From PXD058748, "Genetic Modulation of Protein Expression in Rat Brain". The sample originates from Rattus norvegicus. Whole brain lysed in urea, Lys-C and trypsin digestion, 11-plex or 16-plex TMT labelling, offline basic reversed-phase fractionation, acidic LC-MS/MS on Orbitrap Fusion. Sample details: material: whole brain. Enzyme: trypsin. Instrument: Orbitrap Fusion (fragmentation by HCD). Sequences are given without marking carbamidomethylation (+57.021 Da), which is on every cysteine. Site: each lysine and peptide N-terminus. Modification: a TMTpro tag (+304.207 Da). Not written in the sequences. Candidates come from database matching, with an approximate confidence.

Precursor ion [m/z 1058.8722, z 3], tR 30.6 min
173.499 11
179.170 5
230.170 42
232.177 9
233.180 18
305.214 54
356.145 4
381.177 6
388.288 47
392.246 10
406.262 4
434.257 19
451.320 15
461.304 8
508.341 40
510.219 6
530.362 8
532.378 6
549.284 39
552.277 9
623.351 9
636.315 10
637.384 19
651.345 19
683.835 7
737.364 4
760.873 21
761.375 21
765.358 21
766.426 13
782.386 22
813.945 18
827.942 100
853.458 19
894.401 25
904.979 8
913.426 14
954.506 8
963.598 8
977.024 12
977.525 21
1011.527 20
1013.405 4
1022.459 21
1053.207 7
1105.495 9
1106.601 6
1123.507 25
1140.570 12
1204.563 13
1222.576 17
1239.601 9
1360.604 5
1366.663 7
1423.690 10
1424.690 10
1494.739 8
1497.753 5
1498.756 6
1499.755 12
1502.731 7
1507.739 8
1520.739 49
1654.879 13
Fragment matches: {"451.320": "y1", "508.341": "y2", "637.384": "y3", "766.426": "y4", "853.458": "y5", "954.506": "y6", "1011.527": "y7", "1140.570": "y8", "1366.663": "y10", "683.835": "y10^2", "1423.690": "y11", "1520.739": "y12", "760.873": "y12^2", "977.024": "y13^2", "434.257": "b1", "549.284": "b2", "636.315": "b3", "765.358": "b4", "894.401": "b5", "1022.459": "b6", "1123.507": "b7", "1222.576": "b8", "1654.879": "b9", "827.942": "b9^2", "904.979": "b11^2", "1502.731": "y12-18", "1105.495": "b7-18", "1204.563": "b8-18", "406.262": "a1", "737.364": "a4", "1053.207": "precursor-17^3", "356.145": "PEE internal", "381.177": "PGPE internal", "510.219": "PGPEE internal", "530.362": "KP internal", "532.378": "VK internal", "305.214": "whole tag", "761.375": "y12^2+i", "977.525": "y13^2+i", "1424.690": "y11+i"}
Candidate peptides:
  EDSEEQTVKPGPEEGTSEEGK 99%
Molecular formula: C115[13C]21H219N27[15N]6O52 | Error: -2.7 ppm | Backbone bonds with an ion: 19 of 20 | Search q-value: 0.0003